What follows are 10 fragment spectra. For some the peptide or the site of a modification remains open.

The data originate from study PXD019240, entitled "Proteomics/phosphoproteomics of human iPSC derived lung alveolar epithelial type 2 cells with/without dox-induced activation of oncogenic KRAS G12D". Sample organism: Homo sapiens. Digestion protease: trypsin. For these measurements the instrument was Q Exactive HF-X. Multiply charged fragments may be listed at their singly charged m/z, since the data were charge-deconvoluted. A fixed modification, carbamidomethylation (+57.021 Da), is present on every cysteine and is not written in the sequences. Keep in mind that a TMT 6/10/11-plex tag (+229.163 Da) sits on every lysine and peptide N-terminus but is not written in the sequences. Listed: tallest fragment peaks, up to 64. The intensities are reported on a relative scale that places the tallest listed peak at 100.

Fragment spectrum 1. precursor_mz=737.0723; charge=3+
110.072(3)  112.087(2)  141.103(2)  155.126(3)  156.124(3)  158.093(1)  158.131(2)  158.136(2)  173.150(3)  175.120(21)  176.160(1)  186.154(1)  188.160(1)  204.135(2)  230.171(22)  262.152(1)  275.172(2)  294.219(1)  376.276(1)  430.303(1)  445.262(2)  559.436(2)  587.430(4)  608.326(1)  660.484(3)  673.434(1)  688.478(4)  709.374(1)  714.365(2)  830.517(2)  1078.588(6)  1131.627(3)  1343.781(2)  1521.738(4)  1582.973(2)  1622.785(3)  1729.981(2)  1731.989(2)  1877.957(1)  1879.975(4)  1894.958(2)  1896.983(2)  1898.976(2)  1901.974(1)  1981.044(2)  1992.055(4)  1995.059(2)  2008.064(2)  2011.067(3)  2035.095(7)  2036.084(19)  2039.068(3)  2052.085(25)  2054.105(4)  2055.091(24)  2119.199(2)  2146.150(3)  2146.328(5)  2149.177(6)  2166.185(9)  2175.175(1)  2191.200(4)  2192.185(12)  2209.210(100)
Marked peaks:
y1: 175.120
y7: 1078.588
y11: 1521.738
y12: 1622.785
b1: 587.430
b1++: 294.219
b2: 688.478
b6: 1131.627
b12: 2035.095
y1-NH3: 158.093
a1: 559.436
a2: 660.484
p: 2209.210
immonium R-NH3: 112.087
intact tag: 230.171
First choice: KTPCGEGSKTWDR, probability 90%

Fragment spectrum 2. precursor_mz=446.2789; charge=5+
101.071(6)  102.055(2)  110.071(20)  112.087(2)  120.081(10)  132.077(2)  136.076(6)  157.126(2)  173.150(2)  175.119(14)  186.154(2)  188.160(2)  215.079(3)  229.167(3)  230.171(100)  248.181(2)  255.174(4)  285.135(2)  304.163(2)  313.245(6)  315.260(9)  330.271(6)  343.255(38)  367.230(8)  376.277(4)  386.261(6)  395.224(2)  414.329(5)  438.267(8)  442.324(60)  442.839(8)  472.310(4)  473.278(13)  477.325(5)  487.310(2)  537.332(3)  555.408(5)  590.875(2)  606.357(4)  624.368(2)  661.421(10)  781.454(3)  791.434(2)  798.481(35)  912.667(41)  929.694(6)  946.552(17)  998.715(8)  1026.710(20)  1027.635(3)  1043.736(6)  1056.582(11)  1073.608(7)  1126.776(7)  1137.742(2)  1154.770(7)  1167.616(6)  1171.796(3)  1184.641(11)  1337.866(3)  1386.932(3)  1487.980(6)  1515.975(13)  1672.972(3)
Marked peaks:
y1: 175.119
y2: 304.163
y3: 661.421
y4: 798.481
y5++: 473.278
y6: 1073.608
y9: 1672.972
b1: 343.255
b2: 442.324
b3: 555.408
b4: 912.667
b5: 1026.710
b6: 1154.770
y4-NH3: 781.454
y6-NH3: 1056.582
y7-NH3: 1184.641
b6-NH3: 1137.742
a1: 315.260
a2: 414.329
a5: 998.715
a6: 1126.776
int(FH): 285.135
int(KN): 472.310
int(KE): 487.310
int(HKE-H2O): 606.357
int(HKE): 624.368
immonium Q: 101.071
immonium E: 102.055
immonium H: 110.071
immonium R-NH3: 112.087
immonium F: 120.081
intact tag: 230.171
First choice: LVIKNQQFHKER, probability 99%

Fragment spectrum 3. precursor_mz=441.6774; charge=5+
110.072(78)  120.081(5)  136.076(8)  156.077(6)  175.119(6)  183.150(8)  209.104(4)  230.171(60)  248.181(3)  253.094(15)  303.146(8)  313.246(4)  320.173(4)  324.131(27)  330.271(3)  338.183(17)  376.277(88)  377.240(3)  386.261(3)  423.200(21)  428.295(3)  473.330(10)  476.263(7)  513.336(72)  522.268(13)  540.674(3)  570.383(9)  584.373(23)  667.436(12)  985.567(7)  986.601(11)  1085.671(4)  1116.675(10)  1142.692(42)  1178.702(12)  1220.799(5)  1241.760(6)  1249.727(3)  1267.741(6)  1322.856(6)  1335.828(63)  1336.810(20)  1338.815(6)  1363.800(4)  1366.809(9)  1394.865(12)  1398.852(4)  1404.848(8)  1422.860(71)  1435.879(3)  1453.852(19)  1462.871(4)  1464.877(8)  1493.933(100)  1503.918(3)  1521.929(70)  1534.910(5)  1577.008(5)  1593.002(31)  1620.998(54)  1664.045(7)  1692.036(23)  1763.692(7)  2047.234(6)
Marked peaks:
y1: 376.277
y2: 513.336
y3: 584.373
b1: 377.240
b4: 1220.799
b5: 1335.828
b6: 1422.860
b7: 1521.929
b8: 1620.998
b9: 1692.036
b6-H2O: 1404.848
b7-H2O: 1503.918
a6: 1394.865
a7: 1493.933
a8: 1593.002
a9: 1664.045
int(AH): 209.104
immonium H: 110.072
immonium F: 120.081
intact tag: 230.171
First choice: FEKKDSVVAHK, probability 99%

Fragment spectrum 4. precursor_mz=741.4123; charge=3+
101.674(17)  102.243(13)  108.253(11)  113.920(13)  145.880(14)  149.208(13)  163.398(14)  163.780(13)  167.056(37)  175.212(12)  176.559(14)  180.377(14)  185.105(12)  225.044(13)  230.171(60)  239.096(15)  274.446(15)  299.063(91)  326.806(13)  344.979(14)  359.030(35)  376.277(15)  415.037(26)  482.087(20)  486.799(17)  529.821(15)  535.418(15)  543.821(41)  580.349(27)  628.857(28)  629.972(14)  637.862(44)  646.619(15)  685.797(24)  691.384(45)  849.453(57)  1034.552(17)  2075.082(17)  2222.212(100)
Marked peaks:
y1: 376.277
y4: 691.384
y6: 849.453
b6++: 486.799
b7++: 543.821
b9++: 637.862
b9-H2O++: 628.857
intact tag: 230.171
First choice: KGAAGENTSVSAGEEK, probability 90%

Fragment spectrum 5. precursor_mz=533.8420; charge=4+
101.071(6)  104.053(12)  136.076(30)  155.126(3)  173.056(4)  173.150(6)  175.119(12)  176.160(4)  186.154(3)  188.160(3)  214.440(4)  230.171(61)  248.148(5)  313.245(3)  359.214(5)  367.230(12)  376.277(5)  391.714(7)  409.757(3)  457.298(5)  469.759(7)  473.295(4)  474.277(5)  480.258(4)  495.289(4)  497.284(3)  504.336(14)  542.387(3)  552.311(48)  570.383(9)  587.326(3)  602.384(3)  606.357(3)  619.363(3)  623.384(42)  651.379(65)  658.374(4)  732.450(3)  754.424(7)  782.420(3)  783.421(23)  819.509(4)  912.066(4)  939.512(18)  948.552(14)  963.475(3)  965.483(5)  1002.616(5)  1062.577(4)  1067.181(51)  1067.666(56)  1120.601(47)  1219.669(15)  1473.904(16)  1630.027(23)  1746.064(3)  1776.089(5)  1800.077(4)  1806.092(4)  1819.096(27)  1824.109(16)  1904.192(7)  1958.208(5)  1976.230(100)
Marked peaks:
y1: 376.277
y2: 504.336
y3: 619.363
y4: 732.450
b1: 359.214
b3: 587.326
immonium Q: 101.071
intact tag: 230.171
First choice: EVEKVKLDQK, probability 90%

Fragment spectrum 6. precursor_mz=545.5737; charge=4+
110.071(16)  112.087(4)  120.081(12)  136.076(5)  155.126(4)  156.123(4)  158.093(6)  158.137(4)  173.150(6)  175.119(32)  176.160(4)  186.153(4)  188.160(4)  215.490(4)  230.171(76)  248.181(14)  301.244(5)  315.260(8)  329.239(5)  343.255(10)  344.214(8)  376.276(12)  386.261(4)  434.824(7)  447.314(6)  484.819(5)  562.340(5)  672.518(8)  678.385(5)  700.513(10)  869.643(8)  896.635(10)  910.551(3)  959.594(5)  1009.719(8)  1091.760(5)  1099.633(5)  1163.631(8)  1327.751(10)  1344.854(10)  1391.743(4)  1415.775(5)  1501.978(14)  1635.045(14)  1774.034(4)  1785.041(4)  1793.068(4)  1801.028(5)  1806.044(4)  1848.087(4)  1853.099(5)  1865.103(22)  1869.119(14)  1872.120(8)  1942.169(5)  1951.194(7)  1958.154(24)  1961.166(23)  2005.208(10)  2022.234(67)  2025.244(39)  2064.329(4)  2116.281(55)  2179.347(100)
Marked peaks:
y1: 175.119
b1: 343.255
b2: 700.513
b4: 896.635
b5: 1009.719
y1-NH3: 158.093
y10-CH4SO: 1415.775
b10-H2O: 1872.120
a1: 315.260
a2: 672.518
immonium R-NH3: 112.087
intact tag: 230.171
First choice: IKPVLM(ox)MNKMDR, probability 40%; IKPVLMM(ox)NKMDR, probability 40%; IKPVLMMNKM(ox)DR, probability 5%
The doubt is over which residue is modified.

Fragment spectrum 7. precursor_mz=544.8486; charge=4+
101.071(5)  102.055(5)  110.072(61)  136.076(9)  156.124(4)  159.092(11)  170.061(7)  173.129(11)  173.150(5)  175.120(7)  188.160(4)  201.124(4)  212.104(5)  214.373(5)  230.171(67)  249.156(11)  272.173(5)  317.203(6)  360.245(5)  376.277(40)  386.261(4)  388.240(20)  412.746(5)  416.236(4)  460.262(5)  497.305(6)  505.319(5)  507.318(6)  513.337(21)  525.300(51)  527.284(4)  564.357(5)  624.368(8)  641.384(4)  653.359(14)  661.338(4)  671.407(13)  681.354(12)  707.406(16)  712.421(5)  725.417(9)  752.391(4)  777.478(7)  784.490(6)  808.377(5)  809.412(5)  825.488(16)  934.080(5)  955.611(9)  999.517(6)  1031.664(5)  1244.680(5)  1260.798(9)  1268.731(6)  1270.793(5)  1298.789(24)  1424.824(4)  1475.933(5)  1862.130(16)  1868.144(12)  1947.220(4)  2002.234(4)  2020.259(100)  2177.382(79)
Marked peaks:
y1: 376.277
y3: 564.357
y7: 1260.798
b2: 460.262
immonium E: 102.055
intact tag: 230.171
First choice: TEVKPEKISTK, probability 90%

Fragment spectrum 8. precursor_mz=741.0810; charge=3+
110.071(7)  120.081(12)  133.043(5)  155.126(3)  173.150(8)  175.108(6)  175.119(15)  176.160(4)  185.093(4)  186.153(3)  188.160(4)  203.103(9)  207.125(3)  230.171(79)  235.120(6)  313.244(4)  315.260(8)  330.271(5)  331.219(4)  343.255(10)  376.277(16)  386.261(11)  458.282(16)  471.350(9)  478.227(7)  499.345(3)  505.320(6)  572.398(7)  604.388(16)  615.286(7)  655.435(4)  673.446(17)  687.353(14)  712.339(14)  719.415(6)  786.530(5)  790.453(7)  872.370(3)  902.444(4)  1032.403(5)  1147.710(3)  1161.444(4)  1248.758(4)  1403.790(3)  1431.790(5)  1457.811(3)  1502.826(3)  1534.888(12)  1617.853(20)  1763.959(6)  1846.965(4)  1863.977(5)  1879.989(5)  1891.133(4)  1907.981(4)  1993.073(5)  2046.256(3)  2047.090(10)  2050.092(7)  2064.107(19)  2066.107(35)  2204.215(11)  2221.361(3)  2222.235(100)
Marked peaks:
y1: 376.277
y2: 505.320
y3: 604.388
y4: 719.415
y5: 790.453
y6: 1147.710
y7: 1248.758
y10: 1534.888
y12: 1763.959
b1: 343.255
b2: 458.282
b4: 687.353
b6: 902.444
b9: 1431.790
b10: 1502.826
b11: 1617.853
a1: 315.260
a9: 1403.790
intact tag: 230.171
First choice: LDNDTNATKADVEK, probability 99%

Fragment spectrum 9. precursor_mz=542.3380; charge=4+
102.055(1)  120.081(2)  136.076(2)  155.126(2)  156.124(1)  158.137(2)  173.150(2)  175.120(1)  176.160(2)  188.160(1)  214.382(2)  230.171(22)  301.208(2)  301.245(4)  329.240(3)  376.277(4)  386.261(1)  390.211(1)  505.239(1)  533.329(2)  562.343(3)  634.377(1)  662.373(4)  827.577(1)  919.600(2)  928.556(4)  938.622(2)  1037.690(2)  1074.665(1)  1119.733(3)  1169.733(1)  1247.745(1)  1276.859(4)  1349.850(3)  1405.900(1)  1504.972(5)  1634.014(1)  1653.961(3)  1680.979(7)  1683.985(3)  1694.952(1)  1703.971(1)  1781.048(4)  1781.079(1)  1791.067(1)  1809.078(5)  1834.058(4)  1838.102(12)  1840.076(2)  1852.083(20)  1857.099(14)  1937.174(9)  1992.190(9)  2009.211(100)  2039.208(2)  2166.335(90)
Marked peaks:
y1: 376.277
y3: 562.343
y4: 919.600
y5: 1276.859
y6: 1405.900
y7: 1504.972
y8: 1634.014
y9: 1781.079
y10: 1838.102
b1: 329.240
b2: 386.261
b3: 533.329
b4: 662.373
b7: 1247.745
b10: 1791.067
a1: 301.245
a4: 634.377
p: 2166.335
immonium E: 102.055
immonium F: 120.081
intact tag: 230.171
First choice: VGFEVEKKGEK, probability 90%

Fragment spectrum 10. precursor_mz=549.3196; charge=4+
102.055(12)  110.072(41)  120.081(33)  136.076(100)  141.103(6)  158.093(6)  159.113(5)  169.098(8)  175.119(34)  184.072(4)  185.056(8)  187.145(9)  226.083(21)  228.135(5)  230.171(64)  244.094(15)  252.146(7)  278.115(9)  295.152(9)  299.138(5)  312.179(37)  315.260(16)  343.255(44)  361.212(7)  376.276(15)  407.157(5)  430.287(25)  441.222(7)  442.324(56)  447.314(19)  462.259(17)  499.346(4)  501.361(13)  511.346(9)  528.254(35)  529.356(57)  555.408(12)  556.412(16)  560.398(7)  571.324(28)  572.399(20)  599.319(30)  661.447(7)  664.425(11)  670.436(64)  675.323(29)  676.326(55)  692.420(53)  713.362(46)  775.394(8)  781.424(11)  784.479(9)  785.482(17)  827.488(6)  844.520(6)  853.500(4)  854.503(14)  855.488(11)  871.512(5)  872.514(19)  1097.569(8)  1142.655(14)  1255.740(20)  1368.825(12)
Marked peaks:
y1: 376.276
y7: 1142.655
y8: 1255.740
y9: 1368.825
b1: 361.212
b2: 462.259
b3: 599.319
b4: 713.362
a3: 571.324
immonium H: 110.072
immonium Y: 136.076
intact tag: 230.171
First choice: MTHNLLLNYGLYRK, probability 99%